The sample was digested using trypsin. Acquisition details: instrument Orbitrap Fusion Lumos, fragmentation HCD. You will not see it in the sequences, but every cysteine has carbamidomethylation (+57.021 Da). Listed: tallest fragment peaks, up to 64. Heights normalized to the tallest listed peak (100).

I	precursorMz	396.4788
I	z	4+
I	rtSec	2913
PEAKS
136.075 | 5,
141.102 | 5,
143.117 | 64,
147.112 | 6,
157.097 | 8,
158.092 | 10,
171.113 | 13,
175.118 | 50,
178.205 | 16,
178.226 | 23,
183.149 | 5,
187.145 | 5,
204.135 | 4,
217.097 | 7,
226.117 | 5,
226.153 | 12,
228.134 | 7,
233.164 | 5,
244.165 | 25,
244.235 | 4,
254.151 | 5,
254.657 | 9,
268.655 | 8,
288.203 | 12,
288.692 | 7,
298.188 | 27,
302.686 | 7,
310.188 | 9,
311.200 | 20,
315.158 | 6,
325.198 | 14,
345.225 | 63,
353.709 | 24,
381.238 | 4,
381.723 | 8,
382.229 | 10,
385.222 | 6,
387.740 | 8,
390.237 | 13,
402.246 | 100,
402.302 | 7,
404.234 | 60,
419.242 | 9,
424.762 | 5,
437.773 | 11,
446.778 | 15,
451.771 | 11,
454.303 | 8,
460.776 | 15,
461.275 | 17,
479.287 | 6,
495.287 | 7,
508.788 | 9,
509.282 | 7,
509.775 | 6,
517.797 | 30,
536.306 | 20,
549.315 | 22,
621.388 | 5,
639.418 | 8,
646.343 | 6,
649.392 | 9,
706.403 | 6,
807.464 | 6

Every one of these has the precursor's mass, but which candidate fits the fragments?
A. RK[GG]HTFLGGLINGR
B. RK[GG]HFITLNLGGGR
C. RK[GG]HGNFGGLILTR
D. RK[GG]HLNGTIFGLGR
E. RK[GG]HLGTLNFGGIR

E, peptide RK[GG]HLGTLNFGGIR. b and y ions that find a matching peak: 3 for A, 3 for B, 3 for C, 10 for D and 14 for E.

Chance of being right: 0.99
Interpreted peaks:
  402.246 y4
  143.117 LG-CO internal
  345.225 y3
  404.234 b6 2+
  175.118 y1
  517.797 b8 2+
  353.709 b5 2+
  549.315 y5
  536.306 b3
  461.275 b7 2+ isotope
  460.776 b7 2+
  325.198 b4 2+
  171.113 LG internal
  288.203 y2
  451.771 b7-H2O 2+
  158.092 y1-NH3
  649.392 b4
  508.788 b8-H2O 2+
  268.655 b3 2+
  228.134 LN internal
  509.282 b8-NH3 2+
  385.222 y4-NH3
  807.464 b6
  381.238 b2-H2O